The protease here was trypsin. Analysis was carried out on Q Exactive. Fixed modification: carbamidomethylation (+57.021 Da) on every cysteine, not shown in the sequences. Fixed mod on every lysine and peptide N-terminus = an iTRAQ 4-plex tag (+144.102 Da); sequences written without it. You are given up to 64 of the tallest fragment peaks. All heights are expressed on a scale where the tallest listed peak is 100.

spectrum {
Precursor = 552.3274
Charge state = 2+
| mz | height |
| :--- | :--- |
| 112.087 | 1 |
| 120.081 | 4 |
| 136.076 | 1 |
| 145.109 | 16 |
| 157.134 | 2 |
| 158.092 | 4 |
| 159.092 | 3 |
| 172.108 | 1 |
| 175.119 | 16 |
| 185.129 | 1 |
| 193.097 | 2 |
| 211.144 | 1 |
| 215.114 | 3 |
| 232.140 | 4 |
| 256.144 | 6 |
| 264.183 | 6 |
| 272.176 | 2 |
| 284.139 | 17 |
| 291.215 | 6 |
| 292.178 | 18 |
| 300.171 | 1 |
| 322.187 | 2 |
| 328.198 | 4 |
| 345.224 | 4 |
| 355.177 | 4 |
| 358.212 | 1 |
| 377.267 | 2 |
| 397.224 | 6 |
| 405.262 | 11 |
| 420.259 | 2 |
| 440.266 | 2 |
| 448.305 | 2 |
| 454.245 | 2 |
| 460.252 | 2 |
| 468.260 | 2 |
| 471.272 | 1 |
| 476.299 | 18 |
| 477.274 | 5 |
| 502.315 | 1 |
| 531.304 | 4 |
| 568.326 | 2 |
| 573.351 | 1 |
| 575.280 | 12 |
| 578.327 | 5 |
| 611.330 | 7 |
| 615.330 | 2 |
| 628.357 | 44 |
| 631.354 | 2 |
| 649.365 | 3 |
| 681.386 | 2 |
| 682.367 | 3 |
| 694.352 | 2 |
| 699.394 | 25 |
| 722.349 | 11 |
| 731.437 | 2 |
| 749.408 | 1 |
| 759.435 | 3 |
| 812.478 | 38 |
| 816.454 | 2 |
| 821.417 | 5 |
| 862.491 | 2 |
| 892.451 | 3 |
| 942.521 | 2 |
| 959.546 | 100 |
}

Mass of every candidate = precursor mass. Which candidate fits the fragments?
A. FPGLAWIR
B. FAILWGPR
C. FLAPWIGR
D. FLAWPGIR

Option C.

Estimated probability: 99%
Assignments: 112.087 is imm R-NH3, 120.081 is imm F, 145.109 is intact tag, 157.134 is int(LA-CO), 158.092 is y1-NH3, 159.092 is imm W, 175.119 is y1, 185.129 is int(LA), 215.114 is y2-NH3, 232.140 is y2, 256.144 is int(PW-CO), 264.183 is a1, 272.176 is int(WI-CO), 284.139 is int(PW), 292.178 is b1, 300.171 is int(WI), 328.198 is y3-NH3, 345.224 is y3, 355.177 is int(APW), 377.267 is a2, 397.224 is int(PWI), 405.262 is b2, 448.305 is a3, 454.245 is int(PWIG), 468.260 is int(LAPW), 476.299 is b3, 531.304 is y4, 573.351 is b4, 611.330 is y5-NH3, 628.357 is y5, 682.367 is y6-NH3, 699.394 is y6, 731.437 is a5, 759.435 is b5, 812.478 is y7